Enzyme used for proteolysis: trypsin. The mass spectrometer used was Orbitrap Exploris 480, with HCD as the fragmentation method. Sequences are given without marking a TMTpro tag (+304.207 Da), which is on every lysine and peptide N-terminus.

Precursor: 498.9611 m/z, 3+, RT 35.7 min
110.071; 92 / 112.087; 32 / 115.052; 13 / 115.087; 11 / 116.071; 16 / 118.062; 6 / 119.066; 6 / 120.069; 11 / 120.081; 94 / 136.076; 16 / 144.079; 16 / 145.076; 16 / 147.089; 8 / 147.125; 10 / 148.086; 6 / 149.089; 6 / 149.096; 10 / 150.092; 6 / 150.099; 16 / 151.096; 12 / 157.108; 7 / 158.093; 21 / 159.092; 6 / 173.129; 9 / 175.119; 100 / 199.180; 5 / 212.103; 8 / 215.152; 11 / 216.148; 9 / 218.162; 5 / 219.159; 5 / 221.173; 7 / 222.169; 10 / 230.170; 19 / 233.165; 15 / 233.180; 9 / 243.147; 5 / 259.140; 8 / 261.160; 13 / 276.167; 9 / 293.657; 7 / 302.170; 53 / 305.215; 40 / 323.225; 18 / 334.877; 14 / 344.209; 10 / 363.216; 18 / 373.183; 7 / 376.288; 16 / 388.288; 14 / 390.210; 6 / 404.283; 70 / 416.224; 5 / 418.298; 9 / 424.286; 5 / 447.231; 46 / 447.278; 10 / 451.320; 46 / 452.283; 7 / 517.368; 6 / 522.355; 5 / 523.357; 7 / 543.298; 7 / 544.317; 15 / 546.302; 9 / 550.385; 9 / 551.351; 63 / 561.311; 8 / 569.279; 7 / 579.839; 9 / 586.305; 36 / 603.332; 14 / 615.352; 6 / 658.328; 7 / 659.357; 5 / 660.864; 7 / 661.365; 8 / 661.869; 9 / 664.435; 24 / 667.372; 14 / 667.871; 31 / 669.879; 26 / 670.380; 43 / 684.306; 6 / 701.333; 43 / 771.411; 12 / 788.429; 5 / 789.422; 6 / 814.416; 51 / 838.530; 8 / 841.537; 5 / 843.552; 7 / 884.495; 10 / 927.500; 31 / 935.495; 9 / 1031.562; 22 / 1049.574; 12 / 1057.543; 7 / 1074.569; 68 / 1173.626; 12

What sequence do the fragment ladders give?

The 3+ precursor at m/z 498.9611 corresponds to a neutral mass of 1493.861 Da.

y ions, from the C-terminus, starting at water plus a proton (19.018):
y1 175.119: +156.101 = R
y2 276.167: +101.048 = T
y3 390.210: +114.043 = N
y4 447.231: +57.021 = G
y5 603.332: +156.101 = R
MH+ minus the last y ion: 891.54 = a stretch that the mass alone does not identify

Beginning at a proton (1.007), read the b ions from the N-terminus:
b1 404.283: +403.276 = V with the terminal +304.21
b2 551.351: +147.068 = F
b3 664.435: +113.084 = L/I

The complement of y 603.332 lies 228.11 from b 664.435: possibly D + L/I, or E + V, or M + P (order not shown)

Combined: VFL[228.11 Da]RGNTR. These steps give only the mass of each gap. Mass does not tell L from I, so L stands for either.

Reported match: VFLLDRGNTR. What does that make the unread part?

Gap 228.11 -> LD (228.111)
Peptide mass: 1493.864 Da (calculated).

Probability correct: 99%
Fragment matches:
112.087 → immonium R-NH3
120.081 → immonium F
157.108 → y1-H2O+
158.093 → y1-NH3+
175.119 → y1+
233.165 → int(FL-CO)
259.140 → y2-NH3+
261.160 → int(FL)
276.167 → y2+
293.657 → y5-NH3++
302.170 → y5++
305.215 → tag ion
373.183 → y3-NH3+
376.288 → a1+
390.210 → y3+
404.283 → b1+
416.224 → y7++
447.231 → y4+
523.357 → a2+
546.302 → y9++
551.351 → b2+
586.305 → y5-NH3+
603.332 → y5+
664.435 → b3+
701.333 → y6-NH3+
814.416 → y7-NH3+
927.500 → y8-NH3+
1074.569 → y9-NH3+